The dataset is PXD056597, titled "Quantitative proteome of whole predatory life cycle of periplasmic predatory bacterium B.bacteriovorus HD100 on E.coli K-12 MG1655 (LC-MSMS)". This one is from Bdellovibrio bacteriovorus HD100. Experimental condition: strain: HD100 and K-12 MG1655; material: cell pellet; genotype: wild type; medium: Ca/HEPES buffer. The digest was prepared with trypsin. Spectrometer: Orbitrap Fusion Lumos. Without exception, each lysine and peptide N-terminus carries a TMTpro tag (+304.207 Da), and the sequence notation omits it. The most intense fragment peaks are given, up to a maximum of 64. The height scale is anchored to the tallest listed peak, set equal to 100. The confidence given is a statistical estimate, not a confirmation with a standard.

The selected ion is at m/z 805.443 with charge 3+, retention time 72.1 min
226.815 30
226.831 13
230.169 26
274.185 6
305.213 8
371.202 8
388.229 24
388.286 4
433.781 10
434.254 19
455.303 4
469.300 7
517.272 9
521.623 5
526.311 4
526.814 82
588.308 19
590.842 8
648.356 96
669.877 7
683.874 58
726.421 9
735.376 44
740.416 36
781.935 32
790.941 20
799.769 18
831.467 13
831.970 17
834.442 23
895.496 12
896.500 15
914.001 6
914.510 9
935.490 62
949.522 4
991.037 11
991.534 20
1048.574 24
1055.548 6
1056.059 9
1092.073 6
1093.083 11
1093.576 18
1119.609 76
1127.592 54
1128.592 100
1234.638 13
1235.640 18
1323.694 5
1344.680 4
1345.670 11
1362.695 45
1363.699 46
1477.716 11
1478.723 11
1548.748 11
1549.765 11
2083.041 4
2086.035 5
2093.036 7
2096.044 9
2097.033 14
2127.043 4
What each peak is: 274.185 is y2; 305.213 is intact tag; 371.202 is y3-NH3; 388.229 is y3; 433.781 is b2(2+); 434.254 is b1; 469.300 is b3(2+); 517.272 is y4; 526.814 is b4(2+); 588.308 is y5; 590.842 is b5(2+); 648.356 is b6(2+); 683.874 is b7(2+); 735.376 is y6; 740.416 is b8(2+); 781.935 is b9-H2O(2+); 790.941 is b9(2+); 799.769 is prec-NH3(3+); 831.467 is b10-H2O(2+); 831.970 is b10-H2O(2+) 13C; 834.442 is y7; 914.001 is b11(2+); 914.510 is b11(2+) 13C; 935.490 is y8; 949.522 is b12(2+); 991.037 is y15(2+); 991.534 is y15(2+) 13C; 1048.574 is y9; 1119.609 is y10; 1234.638 is y11; 1235.640 is y11 13C; 1344.680 is y12-H2O; 1345.670 is y12-NH3; 1362.695 is y12; 1363.699 is y12 13C; 1477.716 is y13; 1478.723 is y13 13C; 1548.748 is y14
Proposed peptide: EKADQDAITVFAENVR
Certainty: confident
PTMs: only the fixed ones
Molecular formula: C93[13C]14H174N24[15N]4O34
Calculated monoisotopic mass: 2413.3098 Da
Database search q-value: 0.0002
Protein: S1 motif domain-containing protein (Bd0954, Q6MPA5)
Location: 301-316
Protein's organism: Bdellovibrio bacteriovorus
Precursor neutral mass: 2413.307 Da